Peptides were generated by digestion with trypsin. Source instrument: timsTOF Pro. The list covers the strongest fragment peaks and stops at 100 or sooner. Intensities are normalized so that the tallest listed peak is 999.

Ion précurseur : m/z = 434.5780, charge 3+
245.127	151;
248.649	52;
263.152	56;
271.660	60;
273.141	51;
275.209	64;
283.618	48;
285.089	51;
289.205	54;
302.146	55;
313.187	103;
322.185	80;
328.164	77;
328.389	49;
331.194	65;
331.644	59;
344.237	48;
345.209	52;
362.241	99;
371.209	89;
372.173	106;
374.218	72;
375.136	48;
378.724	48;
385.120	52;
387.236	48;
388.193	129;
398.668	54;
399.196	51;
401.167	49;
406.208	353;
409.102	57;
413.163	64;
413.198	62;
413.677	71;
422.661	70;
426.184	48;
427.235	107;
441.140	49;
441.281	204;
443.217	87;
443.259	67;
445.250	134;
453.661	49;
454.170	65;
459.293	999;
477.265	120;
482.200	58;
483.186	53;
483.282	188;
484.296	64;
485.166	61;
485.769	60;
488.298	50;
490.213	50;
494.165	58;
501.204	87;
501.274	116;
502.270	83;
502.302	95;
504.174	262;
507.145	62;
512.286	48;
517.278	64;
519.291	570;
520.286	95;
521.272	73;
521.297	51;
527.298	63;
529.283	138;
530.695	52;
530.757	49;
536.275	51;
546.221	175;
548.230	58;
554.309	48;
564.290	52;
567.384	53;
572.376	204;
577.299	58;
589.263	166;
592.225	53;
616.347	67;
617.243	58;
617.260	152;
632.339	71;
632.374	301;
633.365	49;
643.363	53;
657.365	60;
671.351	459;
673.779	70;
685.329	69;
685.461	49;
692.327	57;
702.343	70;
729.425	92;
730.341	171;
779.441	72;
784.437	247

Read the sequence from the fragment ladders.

The 3+ precursor at m/z 434.5780 corresponds to a neutral mass of 1300.712 Da.

The y series goes from the C-terminus, and its starting value is water plus a proton (19.018):
y2 275.209: +256.191 = a mass that would fit K + K
y3 362.241: +87.032 = S
y4 459.293: +97.052 = P
y5 572.376: +113.083 = L/I
y6 685.461: +113.085 = L/I
How far from the last y ion to MH+? 616.26 = an open gap

Take a proton (1.007) as the start and read the b series from the N-terminus:
b 546.221: +545.214 = an open gap
b 617.260: +71.039 = A
b 730.341: +113.081 = L/I

Reading, N- to C-terminus: <gap 545.214>ALLPS<gap 256.191> (unresolved stretches are given as masses). L stands for leucine or isoleucine, which have the same mass.

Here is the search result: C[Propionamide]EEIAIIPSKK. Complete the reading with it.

- C[Propionamide]EEI: calculated 545.216, observed 545.214
- KK: calculated 256.190, observed 256.191
Total: 1300.706 Da calculated, 1300.712 Da from the precursor.

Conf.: confident
Fragment matches:
y2+: 275.209
y3+: 362.241
y4+: 459.293
y5+: 572.376
y6+: 685.461
b4+: 546.221
b5+: 617.260
b6+: 730.341
y3-NH3+: 345.209
y4-H2O+: 441.281
a5+: 589.263
int(PSK): 313.187
int(EEIA): 443.217